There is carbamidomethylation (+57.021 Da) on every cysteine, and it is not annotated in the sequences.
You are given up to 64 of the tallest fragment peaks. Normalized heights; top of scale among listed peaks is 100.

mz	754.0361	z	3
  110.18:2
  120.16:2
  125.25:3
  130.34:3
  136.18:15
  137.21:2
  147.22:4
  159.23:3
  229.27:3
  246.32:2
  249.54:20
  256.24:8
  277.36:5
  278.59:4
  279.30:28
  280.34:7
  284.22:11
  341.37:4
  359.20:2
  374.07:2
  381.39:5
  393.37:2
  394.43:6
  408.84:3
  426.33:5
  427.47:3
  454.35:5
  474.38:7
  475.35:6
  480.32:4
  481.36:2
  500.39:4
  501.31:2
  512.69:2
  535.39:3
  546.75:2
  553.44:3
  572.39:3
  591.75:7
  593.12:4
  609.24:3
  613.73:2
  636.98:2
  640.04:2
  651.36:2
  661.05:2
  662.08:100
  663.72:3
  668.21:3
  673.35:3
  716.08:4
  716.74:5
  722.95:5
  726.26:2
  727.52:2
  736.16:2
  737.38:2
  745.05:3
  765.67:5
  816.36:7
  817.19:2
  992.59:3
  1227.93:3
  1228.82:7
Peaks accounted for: [(147.22, "y1 +K"), (246.32, "y2 +V"), (393.37, "y3 +F"), (668.21, "y5 +CD"), (662.08, "y17^3"), (374.07, "b3 +LYP"), (110.18, "immonium H"), (120.16, "immonium F"), (136.18, "immonium Y"), (159.23, "immonium W")]
Peptide matches: {"LYPWGIVEVENPGHCDFVK with an M+1 precursor": "85%", "anything else": "15%"}
PTMs: only the fixed ones | Formula: C105H151N25O29S | Bonds covered: 6 of 18 | Organism: Mus musculus

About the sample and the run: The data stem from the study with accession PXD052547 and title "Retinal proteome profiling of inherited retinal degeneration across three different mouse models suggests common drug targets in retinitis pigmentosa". The sample was obtained from Mus musculus. The sample: material: retina; genotype: RhoP23H/WT heterozygous; health: retinitis pigmentosa model (autosomal dominant). The protein sample was treated with trypsin for digestion. The mass spectrometer used was Orbitrap Fusion Lumos, with HCD as the fragmentation method. Fragment masses are of low resolution, good to about 0.5 m/z.